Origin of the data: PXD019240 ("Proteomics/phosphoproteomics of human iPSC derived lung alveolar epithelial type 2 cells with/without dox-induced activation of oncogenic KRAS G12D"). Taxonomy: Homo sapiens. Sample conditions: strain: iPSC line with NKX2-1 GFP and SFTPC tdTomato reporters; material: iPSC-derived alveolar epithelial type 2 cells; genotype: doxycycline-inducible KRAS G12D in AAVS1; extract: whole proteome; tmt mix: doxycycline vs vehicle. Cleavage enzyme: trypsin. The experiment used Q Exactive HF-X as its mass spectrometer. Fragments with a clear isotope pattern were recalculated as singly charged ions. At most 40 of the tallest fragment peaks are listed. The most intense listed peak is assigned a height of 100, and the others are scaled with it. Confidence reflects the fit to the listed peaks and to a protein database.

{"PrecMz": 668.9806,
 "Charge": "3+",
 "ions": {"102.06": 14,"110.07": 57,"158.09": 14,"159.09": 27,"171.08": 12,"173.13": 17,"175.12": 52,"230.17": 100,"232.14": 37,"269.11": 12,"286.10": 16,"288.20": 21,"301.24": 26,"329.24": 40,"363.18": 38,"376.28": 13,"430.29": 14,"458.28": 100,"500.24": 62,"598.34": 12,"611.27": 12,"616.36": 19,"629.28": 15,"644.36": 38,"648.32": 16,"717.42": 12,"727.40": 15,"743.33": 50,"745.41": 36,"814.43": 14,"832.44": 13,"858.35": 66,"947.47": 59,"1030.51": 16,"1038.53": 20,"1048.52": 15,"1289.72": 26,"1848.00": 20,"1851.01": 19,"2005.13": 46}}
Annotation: b2 at 458.28, cleaved tag at 230.17, y7 at 858.35, y4 at 500.24, b6 at 947.47, Imm-H at 110.07, y1 at 175.12, y6 at 743.33, b1 at 329.24, y3 at 363.18, b3 at 644.36, y2 at 232.14, b4 at 745.41, Imm-W at 159.09, a1 at 301.24, b7-H2O at 1030.51, y5 at 629.28, b7 at 1048.52, b4-H2O at 727.40, a2 at 430.29, Imm-E at 102.06, b5-H2O at 814.43, y1-NH3 at 158.09, b5 at 832.44, y5-H2O at 611.27, a4 at 717.42, internal HM at 269.11
Possible peptides:
1. [+229.1629]-VEWTSDTVDNEHMGR: 99%
Molecular formula: C81[13C]4H130N23[15N]O30S
Share of listed intensity explained: 79%
Protein: E3 ubiquitin-protein ligase PPP1R11 (PPP1R11, O60927)
Taxon: Homo sapiens
Precursor neutral mass: 2003.920 Da
Stretches of unproven order: none